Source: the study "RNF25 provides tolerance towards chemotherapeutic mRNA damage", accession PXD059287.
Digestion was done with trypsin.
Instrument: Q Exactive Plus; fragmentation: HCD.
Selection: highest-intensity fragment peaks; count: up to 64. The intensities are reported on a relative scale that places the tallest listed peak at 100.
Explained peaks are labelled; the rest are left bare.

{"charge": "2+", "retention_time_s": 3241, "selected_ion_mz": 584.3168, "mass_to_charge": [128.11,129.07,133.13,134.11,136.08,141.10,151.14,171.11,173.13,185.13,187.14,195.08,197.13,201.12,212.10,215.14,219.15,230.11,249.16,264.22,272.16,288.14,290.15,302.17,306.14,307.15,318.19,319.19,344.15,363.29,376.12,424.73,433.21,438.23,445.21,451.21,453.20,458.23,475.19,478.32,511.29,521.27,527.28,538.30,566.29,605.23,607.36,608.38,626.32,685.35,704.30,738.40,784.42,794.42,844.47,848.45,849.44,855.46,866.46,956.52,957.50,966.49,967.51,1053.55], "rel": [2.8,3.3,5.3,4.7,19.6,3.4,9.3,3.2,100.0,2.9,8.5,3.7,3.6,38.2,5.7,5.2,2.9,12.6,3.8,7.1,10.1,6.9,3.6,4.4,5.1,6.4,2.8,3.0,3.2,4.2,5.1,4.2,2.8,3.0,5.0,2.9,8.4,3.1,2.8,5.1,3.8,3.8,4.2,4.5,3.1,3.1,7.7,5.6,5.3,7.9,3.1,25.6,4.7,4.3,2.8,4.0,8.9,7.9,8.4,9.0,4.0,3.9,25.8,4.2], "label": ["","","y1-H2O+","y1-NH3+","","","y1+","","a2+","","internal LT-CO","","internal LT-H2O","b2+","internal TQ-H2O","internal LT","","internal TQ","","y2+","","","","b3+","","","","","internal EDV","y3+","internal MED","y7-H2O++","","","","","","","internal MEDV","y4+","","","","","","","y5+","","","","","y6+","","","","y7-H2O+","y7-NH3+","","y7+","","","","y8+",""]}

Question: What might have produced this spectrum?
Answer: SLTQMEDVLK[Label:2H(4)] (firm)

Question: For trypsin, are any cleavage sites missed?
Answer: Missed cleavages: none.

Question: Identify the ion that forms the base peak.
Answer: The peak at m/z 173.13 comes from a2+, that is, the first 2 residues (SL), charge 1+, minus CO.